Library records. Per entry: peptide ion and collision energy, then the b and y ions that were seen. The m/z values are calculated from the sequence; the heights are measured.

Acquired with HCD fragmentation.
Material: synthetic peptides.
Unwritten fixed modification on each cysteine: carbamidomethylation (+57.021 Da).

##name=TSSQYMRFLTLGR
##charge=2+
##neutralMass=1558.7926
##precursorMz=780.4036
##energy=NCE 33
#M/Z	height	annotation
175.119	100.00	y1
189.087	35.01	b2
232.140	35.01	y2
345.224	24.00	y3
404.178	21.00	b4
446.272	40.99	y4
501.229	6.00	b8++
559.356	31.01	y5
567.241	14.00	b5
578.818	12.00	y9++
608.295	7.00	b10++
642.848	14.00	y10++
686.364	20.00	y11++
706.425	68.99	y6
729.880	25.00	y12++
854.383	20.00	b7
1001.451	12.00	b8
1114.535	33.01	b9
1215.583	28.00	b10
1328.667	12.00	b11
1371.720	5.00	y11
1385.688	41.99	b12

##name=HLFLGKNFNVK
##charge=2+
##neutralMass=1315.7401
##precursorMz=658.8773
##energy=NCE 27
#M/Z	height	annotation
147.113	10.00	y1
246.181	5.00	y2
251.150	100.00	b2
360.224	2.00	y3
375.219	2.00	y6++
398.219	18.99	b3
507.293	2.00	y4
511.303	13.00	b4
533.806	5.00	y9++
536.290	2.00	b9++
568.324	6.00	b5
585.825	12.00	b10++
590.348	22.00	y10++
621.336	7.00	y5
696.419	2.00	b6
806.452	26.00	y7
919.536	23.00	y8
957.531	2.00	b8
1066.604	91.99	y9
1170.642	5.00	b10
1179.688	14.00	y10

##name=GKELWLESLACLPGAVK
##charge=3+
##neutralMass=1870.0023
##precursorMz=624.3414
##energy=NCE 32
#M/Z	height	annotation
147.113	5.00	y1
186.124	7.00	b2
236.150	5.00	y5++
246.181	5.00	y2
292.692	1.00	y6++
315.166	3.00	b3
317.218	3.00	y3
364.211	2.00	b6++
372.707	8.00	y7++
374.240	5.00	y4
408.226	6.00	y8++
428.250	8.00	b4
428.732	1.00	b7++
464.768	2.00	y9++
471.293	100.00	y5
528.790	2.00	b9++
584.377	30.00	y6
614.330	12.00	b5
644.324	2.00	b11++
727.414	12.00	b6
744.407	60.99	y7
815.444	60.01	y8
843.450	2.00	y15++
856.456	7.00	b7
928.528	7.00	y9
943.488	14.00	b8
1015.560	11.00	y10
1056.572	6.00	b9
1127.609	4.00	b10
1144.603	3.00	y11
1287.640	2.00	b11

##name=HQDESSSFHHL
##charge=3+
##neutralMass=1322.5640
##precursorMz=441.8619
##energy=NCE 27
#M/Z	height	annotation
132.102	43.99	y1
255.601	11.00	b4++
266.125	26.00	b2
269.161	64.99	y2
277.148	20.00	y4++
299.117	8.00	b5++
320.664	41.99	y5++
364.180	23.00	y6++
381.152	50.00	b3
406.220	50.98	y3
407.696	11.00	y7++
510.194	100.00	b4
553.288	43.99	y4
596.742	12.00	b10++
597.226	48.00	b5
640.320	75.98	y5
684.258	16.00	b6
727.352	54.98	y6
771.290	9.00	b7
814.384	14.00	y7
1055.418	8.00	b9

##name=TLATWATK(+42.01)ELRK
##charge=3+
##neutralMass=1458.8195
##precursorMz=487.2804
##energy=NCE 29
#M/Z	height	annotation
147.113	2.00	y1
215.139	23.00	b2
286.176	3.00	b3
303.214	4.00	y2
408.751	3.00	y6++
416.298	3.00	y3
444.269	6.00	y7++
537.309	28.00	y8++
545.341	8.00	y4
587.833	23.00	y9++
623.351	100.00	y10++
679.893	8.00	y11++
715.446	6.00	y5
816.494	15.00	y6
887.531	18.01	y7
1073.610	5.00	y8

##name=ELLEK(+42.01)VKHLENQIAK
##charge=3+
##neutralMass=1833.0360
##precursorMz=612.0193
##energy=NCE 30
#M/Z	height	annotation
147.113	8.00	y1
218.150	11.00	y2
243.134	23.00	b2
331.234	2.00	y3
356.218	2.00	b3
408.235	1.00	y7++
476.764	12.00	y8++
510.298	2.00	b8++
540.812	8.00	y9++
566.840	1.00	b9++
573.336	5.00	y5
590.346	12.00	y10++
631.361	5.00	b10++
655.366	1.00	b5
675.399	39.99	y11++
688.383	4.00	b11++
702.378	9.00	y6
739.920	64.99	y12++
752.412	4.00	b12++
796.462	100.00	y13++
808.954	1.00	b13++
815.462	10.00	y7
844.473	2.00	b14++
853.004	5.00	y14++
952.521	8.00	y8
1019.588	1.00	b8
1080.616	4.00	y9
1179.684	1.00	y10

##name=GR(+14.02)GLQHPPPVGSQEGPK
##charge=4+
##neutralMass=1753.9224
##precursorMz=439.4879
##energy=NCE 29
#M/Z	height	annotation
147.113	2.00	y1
244.166	6.00	y2
301.187	17.00	y3
323.164	2.00	y6++
332.188	17.00	b6++
380.714	49.00	b7++
399.888	2.00	b12+++
429.241	100.00	b8++
430.230	20.00	y4
477.767	6.00	b9++
526.310	9.00	b5
527.301	11.00	b10++
555.812	11.00	b11++
558.288	8.00	y5
599.328	2.00	b12++
645.320	11.00	y6
663.369	28.00	b6
702.342	41.99	y7
801.410	2.00	y8

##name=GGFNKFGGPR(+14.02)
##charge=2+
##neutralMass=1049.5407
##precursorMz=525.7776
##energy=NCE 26
#M/Z	height	annotation
189.135	3.00	y1
262.119	18.99	b3
286.187	3.00	y2
338.200	6.00	y6++
343.209	8.00	y3
376.162	13.00	b4
395.222	24.00	y7++
400.230	50.00	y4
468.756	20.00	y8++
497.267	10.00	y9++
504.257	7.00	b5
547.299	100.00	y5
651.325	14.00	b6
675.394	26.00	y6
708.346	3.00	b7
765.368	2.00	b8
789.437	16.00	y7

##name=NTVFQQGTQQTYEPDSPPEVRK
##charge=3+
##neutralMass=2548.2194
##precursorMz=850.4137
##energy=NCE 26
#M/Z	height	annotation
216.098	35.96	b2
303.214	3.37	y2
315.166	26.98	b3
363.219	11.24	y6++
402.282	3.37	y3
406.735	7.87	y7++
462.235	6.74	b4
512.775	29.22	y9++
577.296	3.37	y10++
590.293	3.37	b5
628.378	5.62	y5
658.828	2.25	y11++
709.352	4.50	y12++
718.352	3.37	b6
725.430	15.73	y6
773.381	3.37	y13++
812.462	21.35	y7
837.410	3.37	y14++
887.934	4.50	y15++
916.445	42.70	y16++
927.489	2.25	y8
980.474	31.47	y17++
1024.542	42.70	y9
1044.503	33.72	y18++
1118.037	100.00	y19++
1153.585	10.11	y10
1167.572	32.59	y20++
1316.648	5.62	y11
1417.696	4.50	y12
1525.692	2.25	b13

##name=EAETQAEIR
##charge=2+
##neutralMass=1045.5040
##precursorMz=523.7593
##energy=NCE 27
#M/Z	height	annotation
175.119	18.99	y1
201.087	21.00	b2
288.203	37.01	y2
308.674	5.00	y5++
330.130	9.00	b3
359.198	20.00	y6++
417.246	35.01	y3
423.719	3.00	y7++
431.177	2.00	b4
459.238	2.00	y8++
488.283	100.00	y4
559.236	2.00	b5
616.341	58.01	y5
630.273	1.00	b6
717.389	64.99	y6
846.432	37.99	y7
917.469	4.00	y8

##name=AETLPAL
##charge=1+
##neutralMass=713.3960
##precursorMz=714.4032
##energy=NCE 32
#M/Z	height	annotation
201.087	18.01	b2
203.139	6.00	y2
300.192	100.00	y3
302.135	46.00	b3
413.276	4.00	y4
415.219	2.00	b4